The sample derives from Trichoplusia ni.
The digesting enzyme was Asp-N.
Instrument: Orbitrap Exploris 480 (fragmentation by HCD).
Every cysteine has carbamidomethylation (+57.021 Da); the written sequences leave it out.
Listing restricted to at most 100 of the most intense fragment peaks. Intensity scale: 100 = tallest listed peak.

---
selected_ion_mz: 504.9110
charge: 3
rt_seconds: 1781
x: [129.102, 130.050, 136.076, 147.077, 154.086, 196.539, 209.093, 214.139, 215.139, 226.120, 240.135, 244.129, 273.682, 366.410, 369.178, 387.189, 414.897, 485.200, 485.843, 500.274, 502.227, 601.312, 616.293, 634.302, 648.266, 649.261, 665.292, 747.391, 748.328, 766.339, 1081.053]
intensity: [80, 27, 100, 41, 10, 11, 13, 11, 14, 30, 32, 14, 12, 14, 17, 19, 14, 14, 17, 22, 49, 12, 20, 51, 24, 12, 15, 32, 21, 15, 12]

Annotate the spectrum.
y1 +Q 147.077 | y5 634.302 | y6 +I 747.391 | b2 +DK 244.129 | b5 +SGN 502.227 | b6 +Y 665.292 | b7 +T 766.339 | y1-NH3 130.050 | y5-H2O 616.293 | b2-H2O 226.120 | b5-NH3 485.200 | b6-NH3 648.266 | b7-H2O 748.328 | internal TI 215.139 | internal EKE-H2O 369.178 | internal EKE 387.189 | internal IEKE 500.274 | immonium Y 136.076

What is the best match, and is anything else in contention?
DKSGNYTIEKETQ
Assignment confidence: 0.98
Also possible: nothing close